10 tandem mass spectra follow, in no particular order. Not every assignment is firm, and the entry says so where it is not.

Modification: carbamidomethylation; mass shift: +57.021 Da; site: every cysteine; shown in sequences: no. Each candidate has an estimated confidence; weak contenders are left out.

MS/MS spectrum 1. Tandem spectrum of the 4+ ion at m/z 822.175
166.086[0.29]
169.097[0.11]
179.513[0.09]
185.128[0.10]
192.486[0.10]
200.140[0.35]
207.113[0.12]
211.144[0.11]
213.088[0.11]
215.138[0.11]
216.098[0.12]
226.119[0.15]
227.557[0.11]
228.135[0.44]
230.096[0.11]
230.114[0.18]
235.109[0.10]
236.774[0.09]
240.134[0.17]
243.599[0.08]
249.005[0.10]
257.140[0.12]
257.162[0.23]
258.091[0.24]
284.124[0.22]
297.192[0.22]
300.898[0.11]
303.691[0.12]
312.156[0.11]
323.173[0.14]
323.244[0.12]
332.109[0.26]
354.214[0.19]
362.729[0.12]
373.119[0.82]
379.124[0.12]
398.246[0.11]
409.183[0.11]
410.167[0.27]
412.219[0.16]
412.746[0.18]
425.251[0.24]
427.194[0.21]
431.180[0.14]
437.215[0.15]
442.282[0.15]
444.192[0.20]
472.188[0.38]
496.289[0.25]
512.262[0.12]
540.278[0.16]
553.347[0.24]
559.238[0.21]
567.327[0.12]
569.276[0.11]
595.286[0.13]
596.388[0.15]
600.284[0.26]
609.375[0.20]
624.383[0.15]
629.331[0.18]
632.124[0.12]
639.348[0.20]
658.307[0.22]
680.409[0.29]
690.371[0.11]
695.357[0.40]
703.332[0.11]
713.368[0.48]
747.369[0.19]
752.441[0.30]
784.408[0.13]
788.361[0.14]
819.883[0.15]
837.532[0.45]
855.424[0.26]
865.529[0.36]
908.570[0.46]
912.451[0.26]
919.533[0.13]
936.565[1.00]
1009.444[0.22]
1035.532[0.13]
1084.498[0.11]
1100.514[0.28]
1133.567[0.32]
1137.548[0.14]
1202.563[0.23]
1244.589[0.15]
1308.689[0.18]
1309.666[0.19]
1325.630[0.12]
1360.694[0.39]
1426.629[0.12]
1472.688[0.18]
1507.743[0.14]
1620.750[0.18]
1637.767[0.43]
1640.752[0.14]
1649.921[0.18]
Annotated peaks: 166.09 (y1), 169.10 (b2-NH3), 226.12 (internal GAP), 240.13 (b3-NH3), 257.16 (b3), 284.12 (internal GPE), 297.19 (internal PAK), 303.69 (b7-H2O++), 323.17 (internal PPQ), 354.21 (b4), 373.12 (internal PCD), 412.22 (internal GPEK), 425.25 (b5), 437.22 (internal PPQN), 472.19 (internal PCDV), 496.29 (internal PAKAGA), 553.35 (b6), 595.29 (internal PPQNTG), 596.39 (a7), 600.28 (internal PCDVK), 624.38 (b7), 629.33 (y5), 658.31 (y12++), 713.37 (internal PCDVKL), 752.44 (b9), 837.53 (a10), 855.42 (y7), 865.53 (b10), 908.57 (a11), 912.45 (y8), 919.53 (b11-NH3), 936.57 (b11), 1100.51 (y10), 1202.56 (y22-NH3++), 1308.69 (b14), 1426.63 (y13-NH3), 1620.75 (y15-NH3), 1637.77 (y15)
Best hit: KGAPAKAGAIAPCDVKLPPQNTGMGPEKTSFF 0.99
Backbone bonds with an ion: 16 of 31

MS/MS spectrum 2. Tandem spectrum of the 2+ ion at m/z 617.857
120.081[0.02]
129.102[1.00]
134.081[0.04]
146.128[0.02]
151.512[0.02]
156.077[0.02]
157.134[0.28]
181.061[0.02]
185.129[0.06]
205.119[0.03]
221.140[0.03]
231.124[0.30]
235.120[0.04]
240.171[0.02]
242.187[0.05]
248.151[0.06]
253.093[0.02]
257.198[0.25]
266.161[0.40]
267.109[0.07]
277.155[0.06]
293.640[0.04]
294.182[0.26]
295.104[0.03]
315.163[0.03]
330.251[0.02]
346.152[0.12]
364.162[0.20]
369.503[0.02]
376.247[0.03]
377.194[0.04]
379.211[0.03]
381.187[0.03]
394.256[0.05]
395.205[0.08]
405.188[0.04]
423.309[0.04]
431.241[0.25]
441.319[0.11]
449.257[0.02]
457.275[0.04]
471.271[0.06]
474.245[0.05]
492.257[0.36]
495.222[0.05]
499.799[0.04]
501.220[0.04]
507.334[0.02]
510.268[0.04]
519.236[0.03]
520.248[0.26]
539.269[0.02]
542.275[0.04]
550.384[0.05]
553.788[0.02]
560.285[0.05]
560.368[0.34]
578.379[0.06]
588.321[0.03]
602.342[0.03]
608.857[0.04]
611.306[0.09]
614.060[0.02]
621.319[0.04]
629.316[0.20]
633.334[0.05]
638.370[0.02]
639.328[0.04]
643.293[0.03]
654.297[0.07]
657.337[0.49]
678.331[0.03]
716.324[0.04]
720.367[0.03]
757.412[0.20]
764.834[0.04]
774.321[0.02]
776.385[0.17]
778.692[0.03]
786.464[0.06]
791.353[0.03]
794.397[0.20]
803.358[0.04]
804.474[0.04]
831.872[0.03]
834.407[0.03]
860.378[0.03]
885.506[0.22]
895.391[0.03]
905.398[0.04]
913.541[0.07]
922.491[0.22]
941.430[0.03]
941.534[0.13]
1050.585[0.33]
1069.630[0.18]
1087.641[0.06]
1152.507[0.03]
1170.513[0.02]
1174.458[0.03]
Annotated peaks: 120.08 (imm(F)), 157.13 (a2), 185.13 (b2), 277.16 (y2-NH3), 294.18 (y2), 346.15 (internal HPE-H2O), 364.16 (internal HPE), 377.19 (internal EHK-H2O), 394.26 (internal KKH), 395.21 (internal EHK), 423.31 (b4-H2O), 431.24 (y3), 441.32 (b4), 471.27 (b8++), 492.26 (internal KHPE), 501.22 (internal HPEH), 542.28 (y4-H2O), 550.38 (a5), 560.29 (y4), 560.37 (b5-H2O), 578.38 (b5), 608.86 (parent-H2O++), 639.33 (y5-H2O), 657.34 (y5), 776.39 (y6-H2O), 786.46 (b7-H2O), 794.40 (y6), 804.47 (b7), 913.54 (a8), 922.49 (y7), 941.53 (b8), 1050.59 (y8), 1069.63 (b9)
Best hit: AIKKHPEHKF 0.99
Backbone bonds with an ion: 8 of 9

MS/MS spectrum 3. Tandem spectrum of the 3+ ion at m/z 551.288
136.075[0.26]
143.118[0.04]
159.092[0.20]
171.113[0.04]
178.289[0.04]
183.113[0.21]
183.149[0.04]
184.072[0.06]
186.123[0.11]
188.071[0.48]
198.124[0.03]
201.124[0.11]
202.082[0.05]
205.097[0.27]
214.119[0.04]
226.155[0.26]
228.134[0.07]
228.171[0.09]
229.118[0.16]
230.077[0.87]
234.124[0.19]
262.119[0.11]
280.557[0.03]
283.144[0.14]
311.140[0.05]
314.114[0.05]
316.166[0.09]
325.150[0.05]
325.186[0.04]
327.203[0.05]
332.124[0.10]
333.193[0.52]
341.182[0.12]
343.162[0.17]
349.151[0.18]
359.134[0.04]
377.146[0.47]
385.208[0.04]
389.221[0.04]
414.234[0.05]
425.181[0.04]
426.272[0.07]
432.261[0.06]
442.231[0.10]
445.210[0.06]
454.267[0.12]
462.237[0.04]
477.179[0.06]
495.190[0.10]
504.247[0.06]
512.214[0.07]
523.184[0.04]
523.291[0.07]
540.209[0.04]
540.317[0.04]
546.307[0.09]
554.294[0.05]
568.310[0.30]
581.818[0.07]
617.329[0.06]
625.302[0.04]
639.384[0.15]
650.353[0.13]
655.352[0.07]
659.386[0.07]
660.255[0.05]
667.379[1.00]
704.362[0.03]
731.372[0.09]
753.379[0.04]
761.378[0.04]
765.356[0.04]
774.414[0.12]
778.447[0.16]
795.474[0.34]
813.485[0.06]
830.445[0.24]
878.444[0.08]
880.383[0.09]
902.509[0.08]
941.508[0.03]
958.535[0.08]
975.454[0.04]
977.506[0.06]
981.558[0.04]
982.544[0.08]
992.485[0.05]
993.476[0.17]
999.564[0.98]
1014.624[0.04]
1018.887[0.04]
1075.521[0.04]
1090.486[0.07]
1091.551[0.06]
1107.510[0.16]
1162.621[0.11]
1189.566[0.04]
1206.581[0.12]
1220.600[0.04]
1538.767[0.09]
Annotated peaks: 136.08 (imm(Y)), 159.09 (imm(W)), 201.12 (a2), 205.10 (y1), 229.12 (b2), 316.17 (y2-NH3), 325.15 (b3-H2O), 327.20 (internal INV), 333.19 (y2), 341.18 (internal PKD), 343.16 (b3), 377.15 (internal N[Deamidated]NF), 389.22 (internal YPK), 425.18 (internal NFY), 432.26 (y3), 442.23 (internal DINV), 454.27 (internal PKDI), 504.25 (internal YPKD), 540.21 (internal N[Deamidated]NFY), 546.31 (y4), 568.31 (internal PKDIN), 581.82 (y9++), 655.35 (y10++), 659.39 (y5), 667.38 (internal PKDINV), 761.38 (y12-NH3++), 774.41 (y6), 878.44 (b7), 902.51 (y7), 975.45 (b8-H2O), 981.56 (y8-H2O), 982.54 (y8-NH3), 993.48 (b8), 999.56 (y8), 1162.62 (y9), 1220.60 (b10), 1538.77 (y12)
Best hit: LN[Deamidated]NFYPKDINVKW 0.70; else LNN[Deamidated]FYPKDINVKW 0.25
The doubt is over which residue is modified.

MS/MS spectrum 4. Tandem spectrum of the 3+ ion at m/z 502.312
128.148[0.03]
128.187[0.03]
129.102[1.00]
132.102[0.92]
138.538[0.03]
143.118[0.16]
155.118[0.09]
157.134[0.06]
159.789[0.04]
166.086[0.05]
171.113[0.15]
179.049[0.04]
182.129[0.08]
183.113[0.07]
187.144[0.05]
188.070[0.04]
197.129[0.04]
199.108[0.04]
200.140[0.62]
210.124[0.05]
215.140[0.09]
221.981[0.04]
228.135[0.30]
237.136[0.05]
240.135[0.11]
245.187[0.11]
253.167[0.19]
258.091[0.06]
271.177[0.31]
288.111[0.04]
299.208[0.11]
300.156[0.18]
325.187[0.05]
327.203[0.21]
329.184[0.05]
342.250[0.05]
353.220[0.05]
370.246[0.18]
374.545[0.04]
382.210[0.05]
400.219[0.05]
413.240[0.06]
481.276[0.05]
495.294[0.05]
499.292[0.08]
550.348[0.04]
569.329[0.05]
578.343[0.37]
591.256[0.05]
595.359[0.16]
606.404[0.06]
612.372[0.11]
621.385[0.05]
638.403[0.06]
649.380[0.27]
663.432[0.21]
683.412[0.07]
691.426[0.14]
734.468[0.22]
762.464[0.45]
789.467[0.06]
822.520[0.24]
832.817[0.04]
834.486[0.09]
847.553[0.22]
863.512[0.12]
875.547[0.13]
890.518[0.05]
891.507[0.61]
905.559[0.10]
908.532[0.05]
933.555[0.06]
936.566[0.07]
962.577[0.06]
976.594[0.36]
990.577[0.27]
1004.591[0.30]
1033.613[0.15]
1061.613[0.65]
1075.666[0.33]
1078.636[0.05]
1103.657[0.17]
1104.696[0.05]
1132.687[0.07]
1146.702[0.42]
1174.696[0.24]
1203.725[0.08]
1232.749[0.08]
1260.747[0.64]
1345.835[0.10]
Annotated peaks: 132.10 (y1), 182.13 (b2-H2O), 183.11 (b2-NH3), 200.14 (b2), 228.14 (internal VAG), 245.19 (y2), 253.17 (b3-H2O), 271.18 (b3), 299.21 (internal KAV), 300.16 (internal AVE), 325.19 (internal PVAG), 342.25 (a4), 353.22 (b4-NH3), 370.25 (b4), 413.24 (internal AVEI), 481.28 (b5-H2O), 499.29 (b5), 578.34 (internal PRPVAG), 612.37 (b6), 683.41 (b7), 822.52 (y8), 936.57 (b9), 1033.61 (b10), 1104.70 (a11), 1132.69 (b11), 1203.73 (b12), 1232.75 (a13), 1260.75 (b13)
Best hit: AKAVEIAPRPVAGLL 0.99
Backbone bonds with an ion: 12 of 14

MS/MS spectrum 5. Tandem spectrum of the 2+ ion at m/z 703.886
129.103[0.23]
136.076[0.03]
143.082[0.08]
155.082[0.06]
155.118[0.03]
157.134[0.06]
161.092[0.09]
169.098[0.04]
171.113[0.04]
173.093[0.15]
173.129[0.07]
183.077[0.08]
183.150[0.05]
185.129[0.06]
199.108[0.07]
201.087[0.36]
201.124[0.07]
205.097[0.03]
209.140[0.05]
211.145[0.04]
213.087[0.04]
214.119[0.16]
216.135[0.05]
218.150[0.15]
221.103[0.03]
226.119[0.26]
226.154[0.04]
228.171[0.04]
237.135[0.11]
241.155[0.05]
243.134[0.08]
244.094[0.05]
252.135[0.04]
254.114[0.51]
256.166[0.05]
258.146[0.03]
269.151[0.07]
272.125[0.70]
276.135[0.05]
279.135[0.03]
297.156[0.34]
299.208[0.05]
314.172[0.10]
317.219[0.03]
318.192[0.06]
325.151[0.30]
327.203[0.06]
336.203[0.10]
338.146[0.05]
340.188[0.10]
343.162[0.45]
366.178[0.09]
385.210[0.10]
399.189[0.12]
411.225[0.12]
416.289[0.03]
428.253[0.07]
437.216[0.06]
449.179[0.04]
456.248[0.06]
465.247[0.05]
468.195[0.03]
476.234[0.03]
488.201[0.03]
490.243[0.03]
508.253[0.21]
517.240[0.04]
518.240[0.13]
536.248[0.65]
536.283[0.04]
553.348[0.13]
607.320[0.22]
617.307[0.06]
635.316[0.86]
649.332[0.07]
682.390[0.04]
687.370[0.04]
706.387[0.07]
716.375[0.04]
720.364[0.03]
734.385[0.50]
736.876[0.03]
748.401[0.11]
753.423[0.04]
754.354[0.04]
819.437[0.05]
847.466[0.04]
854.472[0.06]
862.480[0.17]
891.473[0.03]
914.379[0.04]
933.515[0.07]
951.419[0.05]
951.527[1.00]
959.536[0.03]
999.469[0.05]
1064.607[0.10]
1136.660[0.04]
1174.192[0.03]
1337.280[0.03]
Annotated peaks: 173.09 (a2), 183.08 (b2-H2O), 201.09 (b2), 201.12 (y2-NH3), 214.12 (internal AAA), 218.15 (y2), 254.11 (b3-H2O), 256.17 (internal AAL), 272.13 (b3), 299.21 (y3-H2O), 317.22 (y3), 325.15 (b4-H2O), 327.20 (internal AAAL), 336.20 (internal HVV), 338.15 (internal AEH), 343.16 (b4), 366.18 (internal EHV), 399.19 (internal PTAE), 416.29 (y4), 428.25 (a5), 437.22 (internal AEHV), 456.25 (b5), 465.25 (internal EHVV), 536.25 (internal PTAEH), 553.35 (y5), 635.32 (internal PTAEHV), 682.39 (y6), 753.42 (y7), 854.47 (y8), 933.52 (y9-H2O), 951.53 (y9), 1064.61 (y10)
Best hit: EAAALPTAEHVVKA 0.99
Backbone bonds with an ion: 11 of 13

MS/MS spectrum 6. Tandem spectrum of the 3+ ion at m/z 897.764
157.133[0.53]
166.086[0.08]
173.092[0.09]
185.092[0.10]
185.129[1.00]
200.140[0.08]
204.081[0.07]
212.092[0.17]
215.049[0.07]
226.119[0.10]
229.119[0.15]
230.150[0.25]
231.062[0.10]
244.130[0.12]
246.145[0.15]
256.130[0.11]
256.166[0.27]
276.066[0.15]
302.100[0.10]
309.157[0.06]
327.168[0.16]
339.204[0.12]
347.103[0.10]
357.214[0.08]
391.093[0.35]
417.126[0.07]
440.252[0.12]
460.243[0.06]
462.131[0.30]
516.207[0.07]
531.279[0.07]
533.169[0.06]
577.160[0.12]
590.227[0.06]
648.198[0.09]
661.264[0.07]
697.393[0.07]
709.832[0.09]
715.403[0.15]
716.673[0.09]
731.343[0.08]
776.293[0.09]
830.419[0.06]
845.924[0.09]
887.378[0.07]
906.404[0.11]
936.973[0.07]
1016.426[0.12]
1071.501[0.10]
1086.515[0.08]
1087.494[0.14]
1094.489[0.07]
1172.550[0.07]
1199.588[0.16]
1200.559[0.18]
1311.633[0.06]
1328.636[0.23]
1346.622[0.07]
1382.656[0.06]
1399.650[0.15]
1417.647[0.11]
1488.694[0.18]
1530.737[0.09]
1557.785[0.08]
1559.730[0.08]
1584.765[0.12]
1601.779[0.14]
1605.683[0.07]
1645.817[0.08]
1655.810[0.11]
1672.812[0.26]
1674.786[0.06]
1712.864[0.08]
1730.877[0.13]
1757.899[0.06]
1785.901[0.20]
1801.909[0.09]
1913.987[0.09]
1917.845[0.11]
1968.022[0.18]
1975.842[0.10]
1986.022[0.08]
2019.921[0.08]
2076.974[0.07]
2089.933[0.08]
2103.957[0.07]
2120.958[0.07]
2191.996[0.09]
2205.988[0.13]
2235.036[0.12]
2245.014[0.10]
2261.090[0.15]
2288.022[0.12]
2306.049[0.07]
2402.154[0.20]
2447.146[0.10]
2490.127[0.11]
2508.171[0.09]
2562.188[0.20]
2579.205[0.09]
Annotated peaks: 157.13 (a2), 185.13 (b2), 226.12 (internal AAT-H2O), 229.12 (y2-NH3), 244.13 (internal AAT), 246.15 (y2), 256.17 (b3), 302.10 (internal DDA), 339.20 (b4-H2O), 347.10 (internal ACD), 357.21 (b4), 391.09 (internal CDD), 440.25 (b5-H2O), 460.24 (internal TTKE), 462.13 (internal ACDD), 516.21 (internal ERDD), 697.39 (b7-H2O), 715.40 (b7), 906.40 (y8), 1584.77 (b14-NH3), 1601.78 (b14), 1672.81 (b15), 1757.90 (a16), 1785.90 (b16), 1913.99 (b17), 1968.02 (b18-NH3), 2490.13 (y22-NH3)
Best hit: IAATTKELEEERDDALKACDDANI 0.90
Backbone bonds with an ion: 9 of 23

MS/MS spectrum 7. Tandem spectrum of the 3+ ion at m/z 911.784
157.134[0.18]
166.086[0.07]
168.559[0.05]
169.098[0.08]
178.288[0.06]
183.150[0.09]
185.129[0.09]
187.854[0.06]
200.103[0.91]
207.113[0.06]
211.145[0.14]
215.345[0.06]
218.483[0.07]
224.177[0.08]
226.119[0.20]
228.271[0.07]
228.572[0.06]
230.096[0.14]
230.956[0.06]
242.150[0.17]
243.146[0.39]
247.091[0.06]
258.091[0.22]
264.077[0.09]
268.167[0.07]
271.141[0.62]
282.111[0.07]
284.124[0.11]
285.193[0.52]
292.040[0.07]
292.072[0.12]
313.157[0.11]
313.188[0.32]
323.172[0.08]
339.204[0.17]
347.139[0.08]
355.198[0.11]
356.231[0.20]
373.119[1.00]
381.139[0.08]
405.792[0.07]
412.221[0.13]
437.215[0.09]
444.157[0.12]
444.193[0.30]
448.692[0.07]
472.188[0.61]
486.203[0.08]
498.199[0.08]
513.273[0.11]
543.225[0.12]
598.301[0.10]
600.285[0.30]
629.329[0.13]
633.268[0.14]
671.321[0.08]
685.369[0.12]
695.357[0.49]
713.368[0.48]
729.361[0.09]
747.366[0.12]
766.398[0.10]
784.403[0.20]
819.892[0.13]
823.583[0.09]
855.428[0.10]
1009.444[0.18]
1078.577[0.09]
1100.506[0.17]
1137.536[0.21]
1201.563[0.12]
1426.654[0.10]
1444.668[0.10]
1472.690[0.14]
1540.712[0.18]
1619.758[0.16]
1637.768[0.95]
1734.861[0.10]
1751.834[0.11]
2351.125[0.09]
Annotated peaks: 166.09 (y1), 200.10 (b3), 242.15 (internal GAI), 284.12 (internal GPE), 285.19 (a4), 313.16 (y2), 313.19 (b4), 323.17 (internal PPQ), 347.14 (internal TGMG), 355.20 (internal PEK), 373.12 (internal PCD), 412.22 (internal GPEK), 437.22 (internal PPQN), 444.16 (internal APCD), 472.19 (internal PCDV), 600.29 (internal PCDVK), 629.33 (y5), 713.37 (internal PCDVKL), 855.43 (y7), 1078.58 (b11-H2O), 1100.51 (y10), 1201.56 (y11), 1540.71 (y14), 1619.76 (y15-H2O), 1637.77 (y15)
Best hit: AGAIAPCDVKLPPQNTGMGPEKTSFF 0.90
Backbone bonds with an ion: 10 of 25

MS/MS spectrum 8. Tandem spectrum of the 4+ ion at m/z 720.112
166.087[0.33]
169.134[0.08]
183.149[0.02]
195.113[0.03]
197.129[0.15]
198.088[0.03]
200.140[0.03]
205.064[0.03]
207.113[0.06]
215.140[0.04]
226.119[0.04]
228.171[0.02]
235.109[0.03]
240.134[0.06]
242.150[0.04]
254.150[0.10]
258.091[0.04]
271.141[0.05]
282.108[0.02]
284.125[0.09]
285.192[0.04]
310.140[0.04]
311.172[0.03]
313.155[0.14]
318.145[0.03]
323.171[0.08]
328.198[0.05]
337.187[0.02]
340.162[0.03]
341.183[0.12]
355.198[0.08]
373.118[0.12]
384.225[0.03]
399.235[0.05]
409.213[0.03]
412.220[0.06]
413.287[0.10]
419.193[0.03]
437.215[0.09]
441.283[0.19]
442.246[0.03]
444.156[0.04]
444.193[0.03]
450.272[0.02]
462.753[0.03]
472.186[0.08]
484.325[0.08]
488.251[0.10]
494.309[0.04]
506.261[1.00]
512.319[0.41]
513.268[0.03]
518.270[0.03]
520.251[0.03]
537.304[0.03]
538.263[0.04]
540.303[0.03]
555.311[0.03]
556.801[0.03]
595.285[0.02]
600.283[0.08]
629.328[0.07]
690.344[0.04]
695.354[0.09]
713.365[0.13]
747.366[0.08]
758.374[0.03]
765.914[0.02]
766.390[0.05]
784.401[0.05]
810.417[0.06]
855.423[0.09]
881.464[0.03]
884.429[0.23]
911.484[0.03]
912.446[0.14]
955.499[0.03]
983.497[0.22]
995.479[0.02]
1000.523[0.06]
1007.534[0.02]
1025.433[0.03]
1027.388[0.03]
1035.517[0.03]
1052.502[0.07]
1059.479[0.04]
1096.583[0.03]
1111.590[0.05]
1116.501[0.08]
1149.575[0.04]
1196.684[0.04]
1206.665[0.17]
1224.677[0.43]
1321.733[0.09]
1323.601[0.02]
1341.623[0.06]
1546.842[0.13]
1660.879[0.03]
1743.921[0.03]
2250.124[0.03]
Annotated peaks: 166.09 (y1), 195.11 (internal PP), 200.14 (b2), 205.06 (internal GM[Oxidation]), 207.11 (internal SF-CO), 226.12 (internal PQ), 228.17 (internal VK), 235.11 (internal SF), 240.13 (b3-NH3), 242.15 (internal GAI), 258.09 (internal PC), 284.13 (internal GPE), 311.17 (b4-NH3), 313.16 (y2), 323.17 (internal PPQ), 328.20 (b4), 337.19 (internal PEK-H2O), 340.16 (internal PQN), 355.20 (internal PEK), 373.12 (internal PCD), 412.22 (internal GPEK), 413.29 (a5), 437.22 (internal PPQN), 441.28 (b5), 444.16 (internal APCD), 472.19 (internal PCDV), 484.33 (a6), 494.31 (b6-H2O), 512.32 (b6), 538.26 (internal PPQNT), 595.29 (internal PPQNTG), 600.28 (internal PCDVK), 629.33 (y5), 690.34 (internal PEKTSF), 713.37 (internal PCDVKL), 758.37 (y6), 855.42 (y7), 881.46 (b17++), 884.43 (b9), 912.45 (y8), 955.50 (a10), 983.50 (b10), 995.48 (y9-CH4SO), 1052.50 (y10-CH4SO), 1059.48 (y9), 1111.59 (b11), 1116.50 (y10), 1196.68 (a12), 1206.67 (b12-H2O), 1224.68 (b12), 1321.73 (b13), 1546.84 (b15), 1660.88 (b16), 1743.92 (b17-H2O)
Best hit: KAGAIAPCDVKLPPQNTGM[Oxidation]GPEKTSFF 0.99
Backbone bonds with an ion: 19 of 26

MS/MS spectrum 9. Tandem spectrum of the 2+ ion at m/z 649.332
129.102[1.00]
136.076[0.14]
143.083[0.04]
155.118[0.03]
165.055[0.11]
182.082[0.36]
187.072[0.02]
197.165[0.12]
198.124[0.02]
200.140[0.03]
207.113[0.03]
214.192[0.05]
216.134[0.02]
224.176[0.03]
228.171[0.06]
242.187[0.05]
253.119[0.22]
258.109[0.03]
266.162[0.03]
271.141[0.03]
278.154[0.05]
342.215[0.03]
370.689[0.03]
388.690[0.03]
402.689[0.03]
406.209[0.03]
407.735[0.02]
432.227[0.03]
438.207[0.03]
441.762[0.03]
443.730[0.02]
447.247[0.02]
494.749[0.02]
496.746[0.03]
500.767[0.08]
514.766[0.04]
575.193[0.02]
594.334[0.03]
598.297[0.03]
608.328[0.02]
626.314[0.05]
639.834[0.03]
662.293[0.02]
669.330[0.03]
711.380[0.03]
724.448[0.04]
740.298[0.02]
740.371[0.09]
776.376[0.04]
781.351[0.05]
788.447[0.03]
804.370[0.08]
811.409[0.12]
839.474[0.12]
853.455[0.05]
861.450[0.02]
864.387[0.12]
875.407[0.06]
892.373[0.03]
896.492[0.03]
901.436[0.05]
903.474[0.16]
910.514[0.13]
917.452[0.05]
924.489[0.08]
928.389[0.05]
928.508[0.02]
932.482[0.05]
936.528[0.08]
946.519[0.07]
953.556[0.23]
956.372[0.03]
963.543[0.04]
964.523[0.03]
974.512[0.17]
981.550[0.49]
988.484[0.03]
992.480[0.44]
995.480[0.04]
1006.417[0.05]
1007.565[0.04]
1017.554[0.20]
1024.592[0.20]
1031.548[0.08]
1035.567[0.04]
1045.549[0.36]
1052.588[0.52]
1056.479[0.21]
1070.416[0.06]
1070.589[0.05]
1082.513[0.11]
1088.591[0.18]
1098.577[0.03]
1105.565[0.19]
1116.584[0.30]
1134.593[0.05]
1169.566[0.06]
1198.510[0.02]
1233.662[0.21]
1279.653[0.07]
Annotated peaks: 136.08 (imm(Y)), 182.08 (y1), 214.19 (a2), 224.18 (b2-H2O), 242.19 (b2), 253.12 (y2), 258.11 (internal DAA), 443.73 (b7-NH3++), 514.77 (b9-NH3++), 724.45 (b6-CH4SO), 781.35 (y7), 788.45 (b6), 839.47 (b7-CH4SO), 864.39 (y8-CH4SO), 903.47 (b7), 910.51 (b8-CH4SO), 928.39 (y8), 946.52 (a8), 974.51 (b8), 981.55 (b9-CH4SO), 992.48 (y9-CH4SO), 1017.55 (a9), 1045.55 (b9), 1052.59 (b10-CH4SO), 1056.48 (y9), 1088.59 (a10), 1098.58 (b10-H2O), 1105.57 (y10-CH4SO), 1116.58 (b10), 1169.57 (y10)
Best hit: KIKM[Oxidation]RDDAAAY 0.99
Backbone bonds with an ion: 9 of 10

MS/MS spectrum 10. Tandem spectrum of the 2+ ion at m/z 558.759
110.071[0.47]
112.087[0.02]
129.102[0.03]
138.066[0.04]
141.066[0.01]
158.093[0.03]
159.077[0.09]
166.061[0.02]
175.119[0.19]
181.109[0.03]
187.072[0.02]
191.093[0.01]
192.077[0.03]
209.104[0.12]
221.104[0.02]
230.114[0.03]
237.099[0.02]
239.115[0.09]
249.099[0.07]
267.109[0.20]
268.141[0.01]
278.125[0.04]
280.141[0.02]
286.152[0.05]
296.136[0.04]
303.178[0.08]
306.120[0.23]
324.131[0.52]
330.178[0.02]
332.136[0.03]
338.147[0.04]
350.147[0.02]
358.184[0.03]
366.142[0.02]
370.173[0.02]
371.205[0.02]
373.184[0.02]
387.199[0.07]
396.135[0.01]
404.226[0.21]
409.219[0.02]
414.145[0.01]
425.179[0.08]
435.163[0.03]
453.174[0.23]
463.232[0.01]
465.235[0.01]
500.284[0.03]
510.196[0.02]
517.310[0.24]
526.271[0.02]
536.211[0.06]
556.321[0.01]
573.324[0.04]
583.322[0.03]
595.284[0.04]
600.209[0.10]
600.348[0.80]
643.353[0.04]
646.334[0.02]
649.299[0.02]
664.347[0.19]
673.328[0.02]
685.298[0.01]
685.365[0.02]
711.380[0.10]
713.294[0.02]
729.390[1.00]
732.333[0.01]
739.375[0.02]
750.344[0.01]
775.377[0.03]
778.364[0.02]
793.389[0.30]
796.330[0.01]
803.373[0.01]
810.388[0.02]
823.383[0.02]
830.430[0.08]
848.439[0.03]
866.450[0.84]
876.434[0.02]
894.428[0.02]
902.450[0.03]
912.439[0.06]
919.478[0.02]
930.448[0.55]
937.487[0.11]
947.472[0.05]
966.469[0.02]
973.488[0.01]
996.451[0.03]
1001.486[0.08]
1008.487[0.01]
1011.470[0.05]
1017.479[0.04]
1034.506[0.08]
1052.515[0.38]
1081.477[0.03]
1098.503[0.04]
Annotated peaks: 110.07 (imm(H)), 112.09 (imm(R-NH3)), 158.09 (y1-NH3), 159.08 (a2), 175.12 (y1), 181.11 (internal AH-CO), 187.07 (b2), 209.10 (internal AH), 230.11 (internal TQ), 239.12 (internal HE-CO), 249.10 (internal HE-H2O), 267.11 (internal HE), 286.15 (y2-NH3), 296.14 (a3), 303.18 (y2), 306.12 (b3-H2O), 324.13 (b3), 338.15 (internal AHE), 387.20 (y3-NH3), 396.14 (internal HEM[Oxidation]-H2O), 404.23 (y3), 414.15 (internal HEM[Oxidation]), 425.18 (a4), 435.16 (b4-H2O), 453.17 (b4), 500.28 (y4-NH3), 517.31 (y4), 536.21 (b5-CH4SO), 600.21 (b5), 600.35 (y5-CH4SO), 646.33 (y5-H2O), 649.30 (b6-CH4SO), 664.35 (y5), 685.30 (a6), 713.29 (b6), 729.39 (y6-CH4SO), 750.34 (b7-CH4SO), 775.38 (y6-H2O), 793.39 (y6), 796.33 (b7-H2O), 866.45 (y7-CH4SO), 912.44 (y7-H2O), 930.45 (y7), 937.49 (y8-CH4SO), 1001.49 (y8)
Best hit: DAHEM[Oxidation]ITQR 0.99
Backbone bonds with an ion: 8 of 8

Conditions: The sample was prepared from Caenorhabditis elegans. Protease: chymotrypsin.